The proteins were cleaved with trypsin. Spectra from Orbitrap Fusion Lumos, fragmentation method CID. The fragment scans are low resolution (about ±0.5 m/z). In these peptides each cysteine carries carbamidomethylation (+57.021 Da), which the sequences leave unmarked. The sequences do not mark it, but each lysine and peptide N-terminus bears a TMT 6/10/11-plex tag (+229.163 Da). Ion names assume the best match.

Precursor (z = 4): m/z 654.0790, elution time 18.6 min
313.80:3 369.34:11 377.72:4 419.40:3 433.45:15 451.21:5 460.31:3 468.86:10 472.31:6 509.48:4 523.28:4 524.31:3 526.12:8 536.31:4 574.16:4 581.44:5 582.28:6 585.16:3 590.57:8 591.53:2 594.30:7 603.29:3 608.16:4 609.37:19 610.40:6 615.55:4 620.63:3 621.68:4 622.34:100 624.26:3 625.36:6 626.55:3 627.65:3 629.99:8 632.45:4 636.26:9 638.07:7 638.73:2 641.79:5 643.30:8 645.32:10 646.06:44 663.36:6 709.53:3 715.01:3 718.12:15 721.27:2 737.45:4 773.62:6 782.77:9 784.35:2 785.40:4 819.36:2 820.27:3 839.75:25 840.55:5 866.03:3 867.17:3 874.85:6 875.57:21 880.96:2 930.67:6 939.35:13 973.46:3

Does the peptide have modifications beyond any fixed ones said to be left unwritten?
No.

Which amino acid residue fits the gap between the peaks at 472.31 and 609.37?
The spacing comes out at 137.06. That corresponds to histidine (H), residue mass 137.06.

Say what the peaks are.
y2 +CK (536.31); y9 2+ (718.12); y10 2+ +E (782.77); y11 2+ +N (839.75); y13 2+ +QA (939.35); b2 +LE (472.31); b3 +H (609.37); b4 +Q (737.45); b4 2+ (369.34); b5 2+ +Q (433.45); b6 2+ +A (468.86); b3 M+1 (610.40)

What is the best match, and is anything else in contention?
LEHQQANECQERPVECK
Estimated confidence: 99%

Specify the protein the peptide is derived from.
Isoform 2 of XIAP-associated factor 1 (XAF1, Q6GPH4-2), residues 52 to 68.

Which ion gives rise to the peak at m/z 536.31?
m/z 536.31 is identified as y2, representing the last 2 residues (CK), charge 1+.